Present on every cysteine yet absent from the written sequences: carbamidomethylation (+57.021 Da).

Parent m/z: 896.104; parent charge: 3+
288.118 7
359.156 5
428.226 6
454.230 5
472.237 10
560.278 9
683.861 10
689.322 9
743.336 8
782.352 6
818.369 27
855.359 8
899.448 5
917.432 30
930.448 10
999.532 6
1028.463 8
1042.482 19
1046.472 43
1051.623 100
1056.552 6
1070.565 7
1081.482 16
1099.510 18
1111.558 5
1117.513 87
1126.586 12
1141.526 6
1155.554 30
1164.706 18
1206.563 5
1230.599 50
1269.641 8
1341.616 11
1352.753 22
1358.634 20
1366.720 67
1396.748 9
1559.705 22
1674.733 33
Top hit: ALTDAIQWLDSNQLAEVEEFEHK (very strong)
Modifications: none
Molecular formula: C119H180N30O41
Theoretical neutral mass: 2685.2922 Da
Share of listed intensity explained: 53%
Bond coverage: 12 of 22
Interpreted peaks:
y4: 560.278
y5: 689.322
y6: 818.369
y7: 917.432
y8: 1046.472
y9: 1117.513
y10: 1230.599
y11: 1358.634
y13: 1559.705
y14: 1674.733
b5: 472.237
b8: 899.448
y8-H2O: 1028.463
y9-H2O: 1099.510
y11-NH3: 1341.616
y17-H2O 2+: 1042.482
b5-H2O: 454.230
TDA internal: 288.118
IQW internal: 428.226

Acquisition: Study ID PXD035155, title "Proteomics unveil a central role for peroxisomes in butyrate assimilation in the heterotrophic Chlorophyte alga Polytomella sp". Biological source: Polytomella sp. SAG 198.80. Sample conditions: strain: SAG 198.80; material: cells; medium: HBP medium with butyrate (1 gC/L); time: exponential growth phase. Protein digestion was performed with trypsin. Analysis was carried out on Q Exactive HF.